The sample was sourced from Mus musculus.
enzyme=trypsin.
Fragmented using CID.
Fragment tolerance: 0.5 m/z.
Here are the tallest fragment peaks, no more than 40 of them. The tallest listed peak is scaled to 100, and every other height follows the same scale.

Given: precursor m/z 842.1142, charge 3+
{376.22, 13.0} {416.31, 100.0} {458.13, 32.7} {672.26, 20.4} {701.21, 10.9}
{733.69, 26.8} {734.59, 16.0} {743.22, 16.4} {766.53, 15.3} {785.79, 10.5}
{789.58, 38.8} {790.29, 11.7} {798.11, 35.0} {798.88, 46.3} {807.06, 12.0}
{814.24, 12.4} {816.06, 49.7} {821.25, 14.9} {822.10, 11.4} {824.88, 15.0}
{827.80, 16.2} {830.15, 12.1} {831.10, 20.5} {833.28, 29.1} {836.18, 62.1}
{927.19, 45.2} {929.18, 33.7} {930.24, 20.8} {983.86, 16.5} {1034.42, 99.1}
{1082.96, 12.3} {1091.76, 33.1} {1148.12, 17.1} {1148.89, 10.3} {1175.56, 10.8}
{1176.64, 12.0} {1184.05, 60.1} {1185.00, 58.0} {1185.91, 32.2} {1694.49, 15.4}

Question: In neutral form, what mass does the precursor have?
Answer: It is 2523.321 Da, since (m/z − 1.00728) × 3 gives that value.

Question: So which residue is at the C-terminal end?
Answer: K, lysine.

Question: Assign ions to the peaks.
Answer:
* 376.22 = y1
* 416.31 = y5 2+
* 458.13 = b2
* 672.26 = b4
* 701.21 = y4-NH3
* 733.69 = y11 2+
* 743.22 = b5
* 789.58 = b13 2+
* 798.88 = y12 2+
* 814.24 = b6
* 836.18 = parent-H2O 3+
* 927.19 = y15 2+
* 929.18 = b7
* 930.24 = b7 isotope
* 983.86 = y16 2+
* 1034.42 = y17 2+
* 1082.96 = y18-NH3 2+ or y18-H2O 2+
* 1091.76 = y18 2+

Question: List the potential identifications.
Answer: [TMT6plex]-IDTIAADESFTQGDLGERK[TMT6plex]
Assignment confidence: confident

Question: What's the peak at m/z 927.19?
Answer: At m/z 927.19 the ion is y15 2+, which denotes the last 15 residues (AADESFTQGDLGERK), charge 2+.

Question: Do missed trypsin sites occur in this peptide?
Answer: Uncut after R18; total 1.

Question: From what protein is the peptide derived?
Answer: Ephrin type-A receptor 7 (Epha7, Q61772), residues 146 to 164; number of other genes with the same peptide: 1.